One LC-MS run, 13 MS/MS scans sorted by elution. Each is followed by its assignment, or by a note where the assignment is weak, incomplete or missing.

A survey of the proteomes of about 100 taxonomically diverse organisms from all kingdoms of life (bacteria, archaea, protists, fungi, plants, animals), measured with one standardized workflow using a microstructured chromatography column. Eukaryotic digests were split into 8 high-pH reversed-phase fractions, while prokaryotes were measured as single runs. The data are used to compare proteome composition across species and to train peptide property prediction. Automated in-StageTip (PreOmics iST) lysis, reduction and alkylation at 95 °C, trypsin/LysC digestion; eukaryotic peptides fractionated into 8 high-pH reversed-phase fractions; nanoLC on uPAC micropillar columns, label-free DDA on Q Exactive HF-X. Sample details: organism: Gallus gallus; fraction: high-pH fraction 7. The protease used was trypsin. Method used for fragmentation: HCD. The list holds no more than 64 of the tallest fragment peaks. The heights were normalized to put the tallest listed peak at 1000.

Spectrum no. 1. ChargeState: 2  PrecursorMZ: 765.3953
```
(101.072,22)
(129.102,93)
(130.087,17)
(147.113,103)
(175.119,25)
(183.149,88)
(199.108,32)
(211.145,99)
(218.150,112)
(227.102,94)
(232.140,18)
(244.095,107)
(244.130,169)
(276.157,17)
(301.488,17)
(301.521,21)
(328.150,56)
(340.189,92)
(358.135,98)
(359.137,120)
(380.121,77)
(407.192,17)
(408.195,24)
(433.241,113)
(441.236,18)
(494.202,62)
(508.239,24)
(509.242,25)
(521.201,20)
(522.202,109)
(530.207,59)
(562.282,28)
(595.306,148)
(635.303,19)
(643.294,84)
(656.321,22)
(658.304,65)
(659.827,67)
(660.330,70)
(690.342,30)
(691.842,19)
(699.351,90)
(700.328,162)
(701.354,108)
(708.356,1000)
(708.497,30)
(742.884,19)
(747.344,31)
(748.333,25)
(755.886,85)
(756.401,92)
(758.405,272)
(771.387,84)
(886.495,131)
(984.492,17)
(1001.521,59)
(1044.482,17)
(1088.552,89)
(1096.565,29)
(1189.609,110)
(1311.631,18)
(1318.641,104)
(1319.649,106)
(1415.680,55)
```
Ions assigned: {"y1 +K": 147.113, "y2 +A": 218.150, "y4 +SQ": 433.241, "y5 +E": 562.282, "y7 +PV": 758.405, "y8 +K": 886.495, "y9 +D": 1001.521, "y10 +S": 1088.552, "y11 +T": 1189.609, "y11(2+)": 595.306, "y12 +E": 1318.641, "y12(2+)": 659.827, "y13 +P": 1415.680, "y13(2+)": 708.356, "b2 +IP": 211.145, "b3 +E": 340.189, "b4 +T": 441.236, "b6 +SD": 643.294, "b7 +K": 771.387, "b10 +PVE": 1096.565, "b12 +SQ": 1311.631, "b12(2+)": 656.321, "b13(2+) +A": 691.842, "y1-H2O": 129.102, "y1-NH3": 130.087, "y9-NH3": 984.492, "y13-H2O(2+)": 699.351, "a2": 183.149, "precursor-H2O(2+)": 755.886, "int(PE-CO)": 199.108, "int(PE)": 227.102, "int(DK)": 244.130, "int(PET)": 328.150, "int(PETSD)": 530.207, "int(PETSDK)": 658.304, "Q immonium": 101.072, "y12(2+) M+1": 660.330, "y12 M+1": 1319.649}
Possible peptides: {"IPETSDKPVESQAK with an M+1 precursor": "very high, 99%"}

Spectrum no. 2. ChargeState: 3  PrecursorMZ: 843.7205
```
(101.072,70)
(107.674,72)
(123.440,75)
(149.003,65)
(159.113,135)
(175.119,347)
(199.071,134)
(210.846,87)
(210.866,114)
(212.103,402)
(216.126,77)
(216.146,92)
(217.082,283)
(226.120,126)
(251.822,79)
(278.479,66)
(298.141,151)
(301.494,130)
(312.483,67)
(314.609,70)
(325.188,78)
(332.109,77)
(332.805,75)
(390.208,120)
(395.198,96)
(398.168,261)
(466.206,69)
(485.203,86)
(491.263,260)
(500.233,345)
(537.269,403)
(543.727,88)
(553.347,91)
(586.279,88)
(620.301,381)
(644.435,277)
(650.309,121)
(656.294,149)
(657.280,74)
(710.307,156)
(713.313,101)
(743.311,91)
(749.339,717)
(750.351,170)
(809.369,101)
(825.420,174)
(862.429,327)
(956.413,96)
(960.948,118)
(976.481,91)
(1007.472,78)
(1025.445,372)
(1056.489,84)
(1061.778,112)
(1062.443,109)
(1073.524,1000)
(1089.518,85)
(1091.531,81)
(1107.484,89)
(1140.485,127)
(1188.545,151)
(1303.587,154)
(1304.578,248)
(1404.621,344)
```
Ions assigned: {"y1 +R": 175.119, "y3 +SQ": 390.208, "y4 +T": 491.263, "y5 +E": 620.301, "y6 +E": 749.339, "y7 +L": 862.429, "y8 +N": 976.481, "y9 +P": 1073.524, "y9(2+)": 537.269, "y10 +D": 1188.545, "y11 +D": 1303.587, "y12 +T": 1404.621, "b2 +ES": 217.082, "b7": 713.313, "b10 +SPQ": 1025.445, "y9-NH3": 1056.489, "b2-H2O": 199.071, "b3-H2O": 298.141, "b4-H2O": 395.198, "b11-NH3": 1107.484, "int(PN)": 212.103, "int(PQ)": 226.120, "int(PQV)": 325.188, "int(TDD)": 332.109, "int(PNGE)": 398.168, "int(PNGES)": 485.203, "int(PQVTDD)": 656.294, "Q immonium": 101.072}
Possible peptides: {"ESVPNGESPQVTDDPNLEETSQR with an M+1 precursor": "very high, 98%"}

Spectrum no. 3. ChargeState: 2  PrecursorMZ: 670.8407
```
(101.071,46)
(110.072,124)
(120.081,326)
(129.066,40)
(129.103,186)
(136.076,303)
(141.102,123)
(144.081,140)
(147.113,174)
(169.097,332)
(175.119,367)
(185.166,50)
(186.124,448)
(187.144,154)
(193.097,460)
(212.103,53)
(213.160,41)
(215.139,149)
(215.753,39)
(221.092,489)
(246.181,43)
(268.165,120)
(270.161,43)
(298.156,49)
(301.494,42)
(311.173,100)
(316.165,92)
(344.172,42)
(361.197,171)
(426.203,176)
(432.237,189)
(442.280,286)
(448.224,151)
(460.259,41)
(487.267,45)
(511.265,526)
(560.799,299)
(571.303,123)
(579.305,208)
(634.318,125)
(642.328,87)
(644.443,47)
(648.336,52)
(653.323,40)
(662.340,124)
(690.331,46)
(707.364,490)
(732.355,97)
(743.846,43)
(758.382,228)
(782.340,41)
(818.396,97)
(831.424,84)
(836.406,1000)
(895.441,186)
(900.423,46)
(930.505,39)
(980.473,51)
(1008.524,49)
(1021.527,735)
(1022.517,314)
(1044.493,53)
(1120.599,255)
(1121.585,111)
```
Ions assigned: {"y1 +R": 175.119, "y2 +W": 361.197, "y3 +A": 432.237, "y4 +F": 579.305, "y5 +Q": 707.364, "y6 +E": 836.406, "y7 +K(cam)": 1021.527, "y7(2+)": 511.265, "y8 +V": 1120.599, "y8(2+)": 560.799, "y9(2+) +Y": 642.328, "b2 +GY": 221.092, "b5 +VK(cam)E": 634.318, "b8 +QFA": 980.473, "y2-NH3": 344.172, "y5-NH3": 690.331, "y6-H2O": 818.396, "b4-H2O": 487.267, "a2": 193.097, "Q immonium": 101.071, "F immonium": 120.081, "Y immonium": 136.076}
Possible peptides: {"GYVK(cam)EQFAWR": "moderate, 75%", "something else": "very low, 25%"}

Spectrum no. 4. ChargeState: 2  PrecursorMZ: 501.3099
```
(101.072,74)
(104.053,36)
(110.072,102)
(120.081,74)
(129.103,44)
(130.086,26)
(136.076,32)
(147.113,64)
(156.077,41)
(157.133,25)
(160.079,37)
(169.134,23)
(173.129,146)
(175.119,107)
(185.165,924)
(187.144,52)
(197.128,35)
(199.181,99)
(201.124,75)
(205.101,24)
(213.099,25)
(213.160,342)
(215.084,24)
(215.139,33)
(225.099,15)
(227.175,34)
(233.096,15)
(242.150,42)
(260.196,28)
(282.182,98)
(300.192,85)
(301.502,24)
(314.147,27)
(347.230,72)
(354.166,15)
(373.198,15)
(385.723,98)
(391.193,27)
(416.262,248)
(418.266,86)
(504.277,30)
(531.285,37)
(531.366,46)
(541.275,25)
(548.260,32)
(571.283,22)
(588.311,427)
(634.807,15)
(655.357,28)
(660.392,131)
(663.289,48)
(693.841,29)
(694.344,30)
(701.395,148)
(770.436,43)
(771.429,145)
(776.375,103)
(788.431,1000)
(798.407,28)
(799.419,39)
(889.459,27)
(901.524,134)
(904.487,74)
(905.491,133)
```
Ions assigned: {"y1 +K": 147.113, "y2 +L": 260.196, "y3 +S": 347.230, "y4 +A": 418.266, "y6 +EI": 660.392, "b2 +VL": 213.160, "y1-H2O": 129.103, "y1-NH3": 130.086, "y4-NH3(2+)": 201.124, "y7-H2O": 770.436, "y7-NH3": 771.429, "y7-H2O(2+)": 385.723, "a2": 185.165, "Q immonium": 101.072}
Possible peptides: {"VLQEIASLK with an M+1 precursor": "high, 90%"}

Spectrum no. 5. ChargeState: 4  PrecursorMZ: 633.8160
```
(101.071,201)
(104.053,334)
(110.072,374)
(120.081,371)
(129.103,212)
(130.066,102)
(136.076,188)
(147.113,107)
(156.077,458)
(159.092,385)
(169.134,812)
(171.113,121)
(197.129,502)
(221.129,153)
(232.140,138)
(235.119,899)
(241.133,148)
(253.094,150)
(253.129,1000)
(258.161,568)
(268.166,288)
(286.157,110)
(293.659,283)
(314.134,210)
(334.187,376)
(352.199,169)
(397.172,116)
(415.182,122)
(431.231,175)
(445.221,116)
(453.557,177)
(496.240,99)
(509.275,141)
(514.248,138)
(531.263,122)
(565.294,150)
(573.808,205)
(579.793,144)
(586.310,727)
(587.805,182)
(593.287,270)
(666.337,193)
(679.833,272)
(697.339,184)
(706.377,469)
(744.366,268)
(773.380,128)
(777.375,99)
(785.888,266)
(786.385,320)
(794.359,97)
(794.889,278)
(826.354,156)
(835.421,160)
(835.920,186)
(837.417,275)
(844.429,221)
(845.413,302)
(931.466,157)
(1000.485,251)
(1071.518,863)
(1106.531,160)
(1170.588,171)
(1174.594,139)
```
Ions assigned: {"y1 +H": 156.077, "y2 +P": 253.129, "y3 +V": 352.199, "y5 +PH": 586.310, "y5(2+)": 293.659, "y7 +MQ": 845.413, "y12(2+)": 679.833, "y12(3+)": 453.557, "b2 +WV": 286.157, "b5 +DHK": 666.337, "b9(2+)": 531.263, "b10 +L": 1174.594, "b10(2+)": 587.805, "b13(2+) +PTD": 744.366, "b14(2+) +T": 794.889, "b15(2+) +V": 844.429, "y2-H2O": 235.119, "y3-H2O": 334.187, "y6-NH3": 697.339, "b14-H2O(2+)": 785.888, "b14-NH3(2+)": 786.385, "b15-H2O(2+)": 835.421, "b15-NH3(2+)": 835.920, "a2": 258.161, "int(VP-CO)": 169.134, "int(VP)": 197.129, "int(DH)": 253.094, "int(PTD)": 314.134, "int(PTDT)": 415.182, "int(PPSNL)": 509.275, "int(PTDTV)": 514.248, "Q immonium": 101.071, "M immonium": 104.053, "H immonium": 110.072, "W immonium": 159.092}
Possible peptides: {"WVDHKPPSNLPTDTVMQPHVPH": "very high, 99%"}

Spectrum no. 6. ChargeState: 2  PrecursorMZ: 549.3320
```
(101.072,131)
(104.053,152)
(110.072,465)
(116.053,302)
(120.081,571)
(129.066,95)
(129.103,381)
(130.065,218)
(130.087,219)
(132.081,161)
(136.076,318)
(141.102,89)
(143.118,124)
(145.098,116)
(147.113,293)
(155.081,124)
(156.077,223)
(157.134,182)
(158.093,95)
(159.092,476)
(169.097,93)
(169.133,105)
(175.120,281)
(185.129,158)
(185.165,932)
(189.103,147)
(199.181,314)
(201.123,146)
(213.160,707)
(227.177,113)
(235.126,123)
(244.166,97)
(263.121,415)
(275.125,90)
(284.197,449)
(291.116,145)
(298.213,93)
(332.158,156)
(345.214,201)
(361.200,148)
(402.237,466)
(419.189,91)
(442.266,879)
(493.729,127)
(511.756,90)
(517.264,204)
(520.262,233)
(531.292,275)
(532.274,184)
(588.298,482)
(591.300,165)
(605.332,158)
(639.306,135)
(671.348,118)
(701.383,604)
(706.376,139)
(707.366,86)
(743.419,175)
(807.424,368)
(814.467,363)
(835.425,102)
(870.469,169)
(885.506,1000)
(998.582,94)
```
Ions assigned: {"y1 +K": 147.113, "y3 +PT": 345.214, "y4 +G": 402.237, "y5 +D": 517.264, "y6 +A": 588.298, "y7 +I": 701.383, "y8 +L": 814.467, "y9 +A": 885.506, "y10 +L": 998.582, "b2 +VL": 213.160, "b3 +A": 284.197, "y1-H2O": 129.103, "y1-NH3": 130.087, "a2": 185.165, "int(LAL)": 298.213}
Possible peptides: {"VLALIADGPTK": "very high, 99%"}

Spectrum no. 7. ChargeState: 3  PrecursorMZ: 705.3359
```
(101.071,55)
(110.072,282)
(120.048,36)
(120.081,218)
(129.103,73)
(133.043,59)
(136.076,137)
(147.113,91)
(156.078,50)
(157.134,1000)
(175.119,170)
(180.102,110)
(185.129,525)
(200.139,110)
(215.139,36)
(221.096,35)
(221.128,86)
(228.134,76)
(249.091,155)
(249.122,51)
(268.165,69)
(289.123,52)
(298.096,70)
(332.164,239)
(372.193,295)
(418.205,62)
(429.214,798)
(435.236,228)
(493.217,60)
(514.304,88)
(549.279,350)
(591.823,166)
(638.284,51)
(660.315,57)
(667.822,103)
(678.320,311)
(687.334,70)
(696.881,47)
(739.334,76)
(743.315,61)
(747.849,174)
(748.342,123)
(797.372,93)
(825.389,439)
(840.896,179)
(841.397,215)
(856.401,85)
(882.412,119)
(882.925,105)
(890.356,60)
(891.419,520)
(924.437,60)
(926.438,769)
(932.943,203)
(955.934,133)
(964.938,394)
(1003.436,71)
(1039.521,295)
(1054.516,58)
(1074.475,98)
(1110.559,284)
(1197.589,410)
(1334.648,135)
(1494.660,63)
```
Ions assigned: {"y1 +R": 175.119, "y3 +PY": 435.236, "y4 +N": 549.279, "y5 +E": 678.320, "y6 +F": 825.389, "y7 +T": 926.438, "y8 +I": 1039.521, "y9 +A": 1110.559, "y10 +S": 1197.589, "y11 +H": 1334.648, "y12(2+) +C(cam)": 747.849, "y13(2+) +V": 797.372, "y14(2+) +S": 840.896, "y15(2+) +T": 891.419, "y16(2+) +M(ox)": 964.938, "b2 +AL": 185.129, "b3 +M(ox)": 332.164, "b9": 1003.436, "b10 +A": 1074.475, "y3-NH3": 418.205, "y5-H2O": 660.315, "y12-NH3(2+)": 739.334, "y15-H2O(2+)": 882.412, "y16-CH4SO(2+)": 932.943, "y16-H2O(2+)": 955.934, "b3-CH4SO": 268.165, "b9-H2O(2+)": 493.217, "a2": 157.134, "int(IT)": 215.139, "int(M(ox)T-CO)": 221.096, "int(TF-CO)": 221.128, "int(M(ox)T)": 249.091, "int(TF)": 249.122, "int(C(cam)H)": 298.096, "H immonium": 110.072, "F immonium": 120.081, "C(cam) immonium": 133.043, "Y immonium": 136.076, "y14(2+) M+1": 841.397}
Possible peptides: {"ALM(ox)TSVC(cam)HSAITFENPYR with an M+1 precursor": "very high, 99%"}

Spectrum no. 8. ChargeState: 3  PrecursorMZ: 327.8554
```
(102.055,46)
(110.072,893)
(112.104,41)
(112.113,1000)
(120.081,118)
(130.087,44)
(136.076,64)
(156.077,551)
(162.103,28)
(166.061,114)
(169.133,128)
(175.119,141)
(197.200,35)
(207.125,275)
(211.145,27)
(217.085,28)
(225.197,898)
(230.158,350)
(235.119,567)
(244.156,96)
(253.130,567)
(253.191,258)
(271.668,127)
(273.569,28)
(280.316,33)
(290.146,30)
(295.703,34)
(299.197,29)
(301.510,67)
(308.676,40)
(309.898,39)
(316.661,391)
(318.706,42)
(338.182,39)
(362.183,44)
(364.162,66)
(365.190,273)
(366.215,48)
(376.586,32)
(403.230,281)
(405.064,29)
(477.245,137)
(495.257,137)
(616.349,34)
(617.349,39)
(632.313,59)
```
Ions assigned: {"y1 +H": 156.077, "y2 +P": 253.130, "y3 +L": 366.215, "y4 +E": 495.257, "y5 +H": 632.313, "y5(2+)": 316.661, "y6(2+) +P": 365.190, "b2 +(+26)-LI": 253.191, "b4(2+) +PH": 244.156, "b5 +E": 616.349, "b5(2+)": 308.676, "y2-H2O": 235.119, "y4-H2O": 477.245, "a1": 112.113, "a2": 225.197, "int(IP)": 211.145, "int(PHE)": 364.162, "E immonium": 102.055, "H immonium": 110.072}
Possible peptides: {"(+26)-LIPHELPH": "high, 85%", "something else": "very low, 15%"}

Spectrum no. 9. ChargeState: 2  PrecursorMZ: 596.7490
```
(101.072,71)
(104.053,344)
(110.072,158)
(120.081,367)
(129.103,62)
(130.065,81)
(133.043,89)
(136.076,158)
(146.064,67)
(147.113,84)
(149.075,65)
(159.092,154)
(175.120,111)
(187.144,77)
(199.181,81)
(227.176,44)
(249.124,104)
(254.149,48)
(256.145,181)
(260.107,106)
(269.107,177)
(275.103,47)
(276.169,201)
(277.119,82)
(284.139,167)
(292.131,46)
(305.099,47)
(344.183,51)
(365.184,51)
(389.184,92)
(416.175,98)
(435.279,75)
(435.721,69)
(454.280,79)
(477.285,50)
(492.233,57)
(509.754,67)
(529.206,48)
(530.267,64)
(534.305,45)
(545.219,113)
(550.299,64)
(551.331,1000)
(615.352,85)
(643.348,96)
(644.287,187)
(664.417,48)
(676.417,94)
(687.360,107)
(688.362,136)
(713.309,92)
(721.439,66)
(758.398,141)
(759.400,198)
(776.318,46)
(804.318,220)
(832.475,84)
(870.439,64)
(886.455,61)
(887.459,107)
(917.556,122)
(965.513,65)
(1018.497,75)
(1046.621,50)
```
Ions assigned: {"y2 +WS": 292.131, "y3 +P": 389.184, "b2 +MH": 269.107, "b3 +F": 416.175, "b4 +E": 545.219, "b5 +V": 644.287, "b6 +C(cam)": 804.318, "M immonium": 104.053, "H immonium": 110.072, "F immonium": 120.081, "C(cam) immonium": 133.043, "W immonium": 159.092}
Possible peptides: {"MHFEVC(cam)PWS": "very high, 99%"}

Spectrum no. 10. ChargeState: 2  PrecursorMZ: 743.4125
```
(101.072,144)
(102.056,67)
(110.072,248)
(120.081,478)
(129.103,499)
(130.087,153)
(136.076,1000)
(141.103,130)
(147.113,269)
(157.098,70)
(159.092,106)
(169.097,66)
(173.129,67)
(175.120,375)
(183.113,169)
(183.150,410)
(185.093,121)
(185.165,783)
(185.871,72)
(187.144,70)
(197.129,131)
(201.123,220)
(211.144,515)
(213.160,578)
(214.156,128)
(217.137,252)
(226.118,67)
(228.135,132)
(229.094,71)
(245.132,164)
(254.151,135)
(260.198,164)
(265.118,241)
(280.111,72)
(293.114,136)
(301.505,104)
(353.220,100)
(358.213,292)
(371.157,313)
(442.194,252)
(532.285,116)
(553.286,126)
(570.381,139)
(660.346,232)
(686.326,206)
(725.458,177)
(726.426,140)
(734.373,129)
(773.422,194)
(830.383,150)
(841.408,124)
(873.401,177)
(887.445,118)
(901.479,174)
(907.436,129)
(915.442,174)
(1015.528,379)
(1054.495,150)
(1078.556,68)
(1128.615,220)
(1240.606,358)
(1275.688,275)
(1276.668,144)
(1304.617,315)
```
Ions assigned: {"y1 +R": 175.120, "y5": 532.285, "y6 +Q": 660.346, "y7 +L": 773.422, "y8 +Q": 901.479, "y9 +N": 1015.528, "y10 +L": 1128.615, "y11 +F": 1275.688, "b2 +PL": 211.144, "b3 +F": 358.213, "a2": 183.150, "Q immonium": 101.072, "F immonium": 120.081}
Possible peptides: {"PLFLNQLQSGVNR": "very high, 99%"}

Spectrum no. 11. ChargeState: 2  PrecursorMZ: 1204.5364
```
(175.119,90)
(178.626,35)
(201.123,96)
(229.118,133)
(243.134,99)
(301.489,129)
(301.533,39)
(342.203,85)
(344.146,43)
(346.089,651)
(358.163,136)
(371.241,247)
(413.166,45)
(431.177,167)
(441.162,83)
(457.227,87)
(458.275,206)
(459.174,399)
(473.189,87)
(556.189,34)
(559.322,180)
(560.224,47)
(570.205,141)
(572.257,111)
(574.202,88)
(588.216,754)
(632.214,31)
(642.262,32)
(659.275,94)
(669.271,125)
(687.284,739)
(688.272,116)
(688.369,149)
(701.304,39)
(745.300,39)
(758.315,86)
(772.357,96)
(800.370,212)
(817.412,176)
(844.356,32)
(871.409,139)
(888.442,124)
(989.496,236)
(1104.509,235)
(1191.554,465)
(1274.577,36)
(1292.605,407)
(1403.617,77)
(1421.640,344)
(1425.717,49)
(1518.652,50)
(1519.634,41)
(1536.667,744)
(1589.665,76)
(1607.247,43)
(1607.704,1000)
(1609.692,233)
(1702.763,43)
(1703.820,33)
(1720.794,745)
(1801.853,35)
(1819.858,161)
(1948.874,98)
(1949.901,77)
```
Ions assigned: {"y1 +R": 175.119, "y3 +PV": 371.241, "y4 +S": 458.275, "y5 +T": 559.322, "y6 +E": 688.369, "y7 +E": 817.412, "y8 +A": 888.442, "y9 +T": 989.496, "y10 +D": 1104.509, "y11 +S": 1191.554, "y12 +T": 1292.605, "y13 +E": 1421.640, "y14 +D": 1536.667, "y15 +A": 1607.704, "y16 +L": 1720.794, "y17 +V": 1819.858, "b3 +DDD": 346.089, "b4 +I": 459.174, "b5 +E": 588.216, "b6 +V": 687.284, "b7 +L": 800.370, "b8 +A": 871.409, "b14": 1519.634, "y12-H2O": 1274.577, "y13-H2O": 1403.617, "y14-H2O": 1518.652, "y16-H2O": 1702.763, "y17-H2O": 1801.853, "b4-H2O": 441.162, "b5-H2O": 570.205, "b6-H2O": 669.271, "a4": 431.177, "a5": 560.224, "int(DI-CO)": 201.123, "int(DI)": 229.118, "int(IE)": 243.134, "int(IEV)": 342.203, "int(DDI)": 344.146, "int(DIE)": 358.163, "int(DIEV)": 457.227, "int(DDIE)": 473.189}
Possible peptides: {"DDDIEVLADETSDTAEETSPVR with an M+1 precursor": "very high, 99%"}

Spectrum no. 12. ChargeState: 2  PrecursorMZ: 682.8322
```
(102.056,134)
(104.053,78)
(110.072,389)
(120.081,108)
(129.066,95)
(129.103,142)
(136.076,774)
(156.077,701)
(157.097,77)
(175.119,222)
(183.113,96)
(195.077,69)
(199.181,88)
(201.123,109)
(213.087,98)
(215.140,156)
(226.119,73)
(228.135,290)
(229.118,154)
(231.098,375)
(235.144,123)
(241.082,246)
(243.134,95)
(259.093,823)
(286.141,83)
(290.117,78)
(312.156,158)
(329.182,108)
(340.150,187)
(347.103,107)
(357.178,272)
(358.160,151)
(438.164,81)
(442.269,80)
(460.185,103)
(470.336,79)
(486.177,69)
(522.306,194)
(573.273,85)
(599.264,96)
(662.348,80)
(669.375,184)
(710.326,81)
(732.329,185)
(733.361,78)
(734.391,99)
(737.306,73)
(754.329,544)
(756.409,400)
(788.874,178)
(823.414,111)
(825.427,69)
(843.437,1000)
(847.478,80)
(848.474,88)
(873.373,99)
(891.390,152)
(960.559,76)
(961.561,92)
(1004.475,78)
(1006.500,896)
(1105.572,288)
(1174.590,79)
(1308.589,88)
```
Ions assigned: {"y1 +R": 175.119, "y4 +SFL": 522.306, "y5 +F": 669.375, "y6 +S": 756.409, "y7 +S": 843.437, "y8 +Y": 1006.500, "y9 +V": 1105.572, "b2 +EE": 259.093, "b3 +V": 358.160, "y7-H2O": 825.427, "b2-H2O": 241.082, "b3-H2O": 340.150, "a1": 102.056, "a2": 231.098, "int(EV-CO)": 201.123, "int(EV)": 229.118, "F immonium": 120.081, "Y immonium": 136.076}
Possible peptides: {"EEVYSSFSFLR with an M+1 precursor": "very high, 99%"}

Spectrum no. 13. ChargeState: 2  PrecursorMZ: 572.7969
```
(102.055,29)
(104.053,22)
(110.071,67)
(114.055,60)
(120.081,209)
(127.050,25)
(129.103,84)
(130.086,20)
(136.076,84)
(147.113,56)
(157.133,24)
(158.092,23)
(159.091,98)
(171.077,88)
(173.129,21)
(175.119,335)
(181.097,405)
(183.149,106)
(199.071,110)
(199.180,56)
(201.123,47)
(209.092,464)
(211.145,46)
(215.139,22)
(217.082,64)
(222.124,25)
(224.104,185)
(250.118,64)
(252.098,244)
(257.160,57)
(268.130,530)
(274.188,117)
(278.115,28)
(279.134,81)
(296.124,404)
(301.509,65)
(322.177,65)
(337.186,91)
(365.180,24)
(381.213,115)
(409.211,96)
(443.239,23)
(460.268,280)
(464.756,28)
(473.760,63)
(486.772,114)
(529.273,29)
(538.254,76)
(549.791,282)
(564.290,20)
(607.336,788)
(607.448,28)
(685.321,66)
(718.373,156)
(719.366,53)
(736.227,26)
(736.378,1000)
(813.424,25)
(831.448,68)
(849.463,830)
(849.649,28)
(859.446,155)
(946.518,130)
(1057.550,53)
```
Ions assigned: {"y1 +R": 175.119, "y2 +V": 274.188, "y3 +W": 460.268, "y4 +F": 607.336, "y5 +E": 736.378, "y6 +L": 849.463, "y7 +P": 946.518, "y7(2+)": 473.760, "b2 +D(-h2o)T": 199.071, "b3 +P": 296.124, "b4 +L": 409.211, "b5 +E": 538.254, "b6 +F": 685.321, "y1-NH3": 158.092, "y2-NH3": 257.160, "y3-NH3": 443.239, "y5-H2O": 718.373, "y6-H2O": 831.448, "y7-H2O(2+)": 464.756, "b3-H2O": 278.115, "a2": 171.077, "a3": 268.130, "a4": 381.213, "int(PL-CO)": 183.149, "int(PL)": 211.145, "E immonium": 102.055, "F immonium": 120.081, "W immonium": 159.091}
Possible peptides: {"D(-h2o)TPLEFWVR": "low, 55%", "DT(-h2o)PLEFWVR": "very low, 35%"}
Localization is not certain.